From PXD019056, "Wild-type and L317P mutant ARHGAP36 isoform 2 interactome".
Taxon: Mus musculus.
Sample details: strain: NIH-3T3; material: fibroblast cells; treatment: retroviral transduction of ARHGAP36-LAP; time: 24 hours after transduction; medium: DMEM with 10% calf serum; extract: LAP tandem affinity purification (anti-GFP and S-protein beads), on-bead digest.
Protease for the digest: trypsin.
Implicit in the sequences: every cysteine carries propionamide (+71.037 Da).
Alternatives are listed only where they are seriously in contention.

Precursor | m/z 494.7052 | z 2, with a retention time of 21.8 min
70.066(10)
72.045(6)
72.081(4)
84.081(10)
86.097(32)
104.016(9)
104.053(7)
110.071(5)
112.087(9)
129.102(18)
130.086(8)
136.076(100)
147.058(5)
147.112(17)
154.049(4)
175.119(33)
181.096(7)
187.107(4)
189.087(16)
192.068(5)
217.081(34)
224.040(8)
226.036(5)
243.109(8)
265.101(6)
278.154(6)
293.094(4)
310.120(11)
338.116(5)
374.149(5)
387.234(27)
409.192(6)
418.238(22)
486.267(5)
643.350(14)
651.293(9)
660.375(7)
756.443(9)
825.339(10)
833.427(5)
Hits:
1. YCNQMMK, probability 0.80
Interpreted peaks:
mz,ion
147.112,y1
278.154,y2
409.192,y3
651.293,y5
825.339,y6
338.116,b2
129.102,y1-H2O
130.086,y1-NH3
310.120,a2
374.149,int NQM
84.081,K-NH3 immonium
104.053,M immonium
136.076,Y immonium